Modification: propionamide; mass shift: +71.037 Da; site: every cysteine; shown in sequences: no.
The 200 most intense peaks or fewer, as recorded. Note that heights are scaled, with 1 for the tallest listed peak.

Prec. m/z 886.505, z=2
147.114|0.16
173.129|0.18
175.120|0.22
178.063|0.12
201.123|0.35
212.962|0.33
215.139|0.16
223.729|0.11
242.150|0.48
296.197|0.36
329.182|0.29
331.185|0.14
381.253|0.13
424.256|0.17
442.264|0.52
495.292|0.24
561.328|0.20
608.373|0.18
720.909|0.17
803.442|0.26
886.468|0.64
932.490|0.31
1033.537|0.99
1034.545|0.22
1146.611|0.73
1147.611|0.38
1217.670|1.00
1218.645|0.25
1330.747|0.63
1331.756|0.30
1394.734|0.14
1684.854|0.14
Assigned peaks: y1 at 147.114, a2 at 173.129, b2 at 201.123, int LT at 215.139, int LQ at 242.150, b3-H2O at 296.197, y3-H2O at 329.182, b4-H2O at 424.256, b4 at 442.264, y5 at 561.328, b6-H2O at 608.373, y13-H2O(2+) at 720.909, y7 at 803.442, y8 at 932.490, y9 at 1033.537, y9 iso1 at 1034.545, y10 at 1146.611, y10 iso1 at 1147.611, y11 at 1217.670, y12 at 1330.747, y12 iso1 at 1331.756
Leading candidate: LSLQLALTELETLAEK, 99%
Chemical formula: C79H138N18O27; Calculated monoisotopic mass: 1770.9979 Da; Cleavages seen: 9 of 15; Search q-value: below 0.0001; Neutral mass: 1770.995 Da; Residues whose order the peaks leave open: L1-S2, L3-Q4, L10-E11, T12-E15

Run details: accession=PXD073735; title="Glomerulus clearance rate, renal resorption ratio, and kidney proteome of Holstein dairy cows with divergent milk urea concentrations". The origin of the sample is Bos taurus. Recorded for this sample: strain: German Holstein; material: kidney cortex and medulla; medium: total mixed ration, 15% crude protein. Peptides were generated by digestion with trypsin. The mass spectrometer was Q Exactive HF.